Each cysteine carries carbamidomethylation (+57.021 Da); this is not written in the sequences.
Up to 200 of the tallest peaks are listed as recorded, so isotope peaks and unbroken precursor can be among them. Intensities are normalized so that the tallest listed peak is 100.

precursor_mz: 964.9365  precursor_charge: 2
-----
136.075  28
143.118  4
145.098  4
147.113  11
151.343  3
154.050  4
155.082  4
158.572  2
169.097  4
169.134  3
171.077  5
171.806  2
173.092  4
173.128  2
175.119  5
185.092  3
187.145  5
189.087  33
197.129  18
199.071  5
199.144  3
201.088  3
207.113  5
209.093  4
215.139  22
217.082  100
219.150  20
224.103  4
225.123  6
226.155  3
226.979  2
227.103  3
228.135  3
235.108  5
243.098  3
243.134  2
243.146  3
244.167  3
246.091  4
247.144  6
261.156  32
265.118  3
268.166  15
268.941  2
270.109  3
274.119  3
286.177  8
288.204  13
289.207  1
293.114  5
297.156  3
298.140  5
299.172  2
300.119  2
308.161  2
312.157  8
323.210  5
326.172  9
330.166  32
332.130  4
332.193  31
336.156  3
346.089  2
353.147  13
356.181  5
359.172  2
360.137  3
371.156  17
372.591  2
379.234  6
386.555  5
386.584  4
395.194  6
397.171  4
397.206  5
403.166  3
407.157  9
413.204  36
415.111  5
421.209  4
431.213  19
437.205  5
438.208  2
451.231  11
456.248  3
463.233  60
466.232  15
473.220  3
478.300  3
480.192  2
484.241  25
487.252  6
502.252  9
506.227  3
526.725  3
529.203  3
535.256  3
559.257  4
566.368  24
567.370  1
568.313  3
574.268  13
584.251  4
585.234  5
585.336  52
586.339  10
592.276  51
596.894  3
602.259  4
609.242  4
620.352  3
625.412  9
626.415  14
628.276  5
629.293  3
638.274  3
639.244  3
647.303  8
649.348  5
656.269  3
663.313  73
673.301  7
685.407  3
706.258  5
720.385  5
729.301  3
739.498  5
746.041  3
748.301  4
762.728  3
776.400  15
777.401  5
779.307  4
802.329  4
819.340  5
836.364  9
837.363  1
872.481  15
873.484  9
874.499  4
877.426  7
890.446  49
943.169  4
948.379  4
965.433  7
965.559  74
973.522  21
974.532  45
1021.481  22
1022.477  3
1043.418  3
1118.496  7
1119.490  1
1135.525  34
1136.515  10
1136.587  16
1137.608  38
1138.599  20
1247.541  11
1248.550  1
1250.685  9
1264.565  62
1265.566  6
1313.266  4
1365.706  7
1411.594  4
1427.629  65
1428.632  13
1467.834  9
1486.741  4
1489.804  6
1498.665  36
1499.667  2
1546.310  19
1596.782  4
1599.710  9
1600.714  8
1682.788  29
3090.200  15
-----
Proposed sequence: SELTAYENMNLAEMANK
Estimated probability: 99%
Alternative assignments: nothing close
Modifications: none | Calculated mass: 1927.8656 Da | Precursor mass error: -3.7 ppm | Neutral mass: 1927.858 Da
Assigned peaks:
ion	m/z
imm Y	136.075
int. TA-28	145.098
y1	147.113
int. TA-18	155.082
int. TA	173.092
int. LT-28	187.145
a2	189.087
int. LT-18	197.129
b2-18	199.071
int. AE	201.088
int. AY-28	207.113
int. LT	215.139
b2	217.082
int. EL-18	225.123
int. NL	228.135
int. AY	235.108
int. EL	243.134
y2-18	243.146
int. NM	246.091
y2	261.156
int. YE-28	265.118
int. LTA-18	268.166
int. LTA	286.177
int. YE	293.114
int. NLA	299.172
b3-18	312.157
b3	330.166
int. AEM	332.130
y3	332.193
int. TAY	336.156
int. MNL	359.172
int. NMN	360.137
int. AEMA	403.166
int. YEN	407.157
b4-18	413.204
b4	431.213
y4	463.233
int. NMNL	473.220
b5-18	484.241
b5	502.252
y10-18^2+	559.257
y5-18	574.268
y5	592.276
b6-18	647.303
y6	663.313
y7	776.400
y7 iso1	777.401
y8	890.446
y9	1021.481
y9 iso1	1022.477
y10-17	1118.496
y10-17 iso1	1119.490
y10	1135.525
y11-17	1247.541
y11-17 iso1	1248.550
y11	1264.565
y11 iso1	1265.566
y12	1427.629
y12 iso1	1428.632
y13	1498.665
y13 iso1	1499.667
y14	1599.710
y14 iso1	1600.714

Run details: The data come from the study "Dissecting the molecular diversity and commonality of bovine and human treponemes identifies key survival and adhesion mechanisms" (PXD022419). Sample details: organism: Treponema phagedenis; material: cell pellet. Digestion enzyme: trypsin. Tandem mass spectra were obtained on Q Exactive.